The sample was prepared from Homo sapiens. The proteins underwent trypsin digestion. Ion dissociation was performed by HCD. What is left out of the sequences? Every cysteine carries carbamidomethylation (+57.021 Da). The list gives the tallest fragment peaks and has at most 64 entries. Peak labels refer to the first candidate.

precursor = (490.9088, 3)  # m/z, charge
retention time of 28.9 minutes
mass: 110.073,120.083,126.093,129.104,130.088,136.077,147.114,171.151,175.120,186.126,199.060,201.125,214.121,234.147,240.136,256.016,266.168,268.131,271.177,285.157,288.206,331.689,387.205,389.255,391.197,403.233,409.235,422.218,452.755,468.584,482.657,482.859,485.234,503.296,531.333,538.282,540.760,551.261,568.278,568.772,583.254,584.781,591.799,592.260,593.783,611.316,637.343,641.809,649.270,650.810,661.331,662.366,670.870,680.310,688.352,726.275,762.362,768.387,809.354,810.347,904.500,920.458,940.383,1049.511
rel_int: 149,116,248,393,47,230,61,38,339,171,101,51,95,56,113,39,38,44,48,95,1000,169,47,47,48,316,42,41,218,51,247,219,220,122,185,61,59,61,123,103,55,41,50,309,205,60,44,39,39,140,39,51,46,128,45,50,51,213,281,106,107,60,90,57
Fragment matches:
* 110.073 = immonium H
* 175.120 = y(1)+
* 266.168 = y(4)++
* 268.131 = b(2)-NH3+
* 271.177 = y(2)-NH3+
* 285.157 = b(2)+
* 288.206 = y(2)+
* 331.689 = y(5)++
* 387.205 = y(6)-H2O++
* 403.233 = y(3)+
* 422.218 = b(3)+
* 485.234 = p-NH3+++
* 531.333 = y(4)+
* 551.261 = b(4)+
* 583.254 = b(9)-H2O++
* 584.781 = y(9)-H2O++
* 592.260 = b(9)++
* 593.783 = y(9)++
* 641.809 = y(10)-H2O++
* 650.810 = y(10)++
* 662.366 = y(5)+
* 680.310 = b(5)+
* 809.354 = b(6)+
* 920.458 = y(7)+
* 940.383 = b(7)+
* 1049.511 = y(8)+
Best candidate: (+42.01)-KNHEEEMKDLR, very strong
Modified residues: acetylation on the N-terminus
Chemical formula: C60H99N19O22S
Precursor mass error: +7.7 ppm
Explained intensity: 52%
Backbone bonds with an ion: 10 of 10
Residues whose order the peaks leave open: none